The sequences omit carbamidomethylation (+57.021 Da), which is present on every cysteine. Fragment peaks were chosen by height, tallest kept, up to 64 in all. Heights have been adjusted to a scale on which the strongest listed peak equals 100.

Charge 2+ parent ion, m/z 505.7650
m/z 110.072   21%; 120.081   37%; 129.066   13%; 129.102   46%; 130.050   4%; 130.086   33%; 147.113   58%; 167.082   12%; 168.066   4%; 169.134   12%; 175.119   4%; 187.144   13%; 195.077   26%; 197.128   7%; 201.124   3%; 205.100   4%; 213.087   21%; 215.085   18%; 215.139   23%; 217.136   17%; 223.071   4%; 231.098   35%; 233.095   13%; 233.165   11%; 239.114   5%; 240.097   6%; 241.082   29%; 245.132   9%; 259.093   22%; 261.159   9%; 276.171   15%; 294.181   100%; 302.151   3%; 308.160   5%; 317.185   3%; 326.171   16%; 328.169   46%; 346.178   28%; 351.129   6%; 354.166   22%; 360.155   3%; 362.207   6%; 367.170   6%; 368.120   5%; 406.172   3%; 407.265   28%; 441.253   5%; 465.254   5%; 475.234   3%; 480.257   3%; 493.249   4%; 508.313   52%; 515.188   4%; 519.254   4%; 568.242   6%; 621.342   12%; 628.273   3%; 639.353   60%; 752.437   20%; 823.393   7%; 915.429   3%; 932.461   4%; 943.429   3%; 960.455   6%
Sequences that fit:
1. EEIMTLFK: 99%
Formula: C46H75N9O14S | Calculated monoisotopic mass: 1009.5154 Da | Cleavages seen: 6 of 7
Identified fragments: y2+ (294.18); y5+ (639.35); y1+ (147.11); y4+ (508.31); IMT-H2O internal (328.17); y1-H2O+ (129.10); Imm-F (120.08); a2+ (231.10); y1-NH3+ (130.09); b2-H2O+ (241.08); y3+ (407.27); IMT internal (346.18); TL internal (215.14); b2+ (259.09); b3-H2O+ (354.17); y6+ (752.44); MT-H2O internal (215.09); IM-CO internal (217.14); y2-H2O+ (276.17); MT internal (233.10); TL-CO internal (187.14); y5-H2O+ (621.34); LF-CO internal (233.17); LF internal (261.16); IM internal (245.13); TL-H2O internal (197.13); TLF internal (362.21); MTLF internal (493.25); MT-CO internal (205.10)

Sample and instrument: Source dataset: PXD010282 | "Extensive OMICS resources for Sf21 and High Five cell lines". The study's record names Spodoptera frugiperda and Trichoplusia ni. Recorded for this sample: strain: Sf21; material: cells; extract: tryptic peptides, high pH reversed-phase prefractionated; method: MaxQuant Andromeda peak list, HCD FTMS. The protein sample was treated with trypsin for digestion. Fragment peaks have been charge-reduced to 1+ wherever their charge could be determined.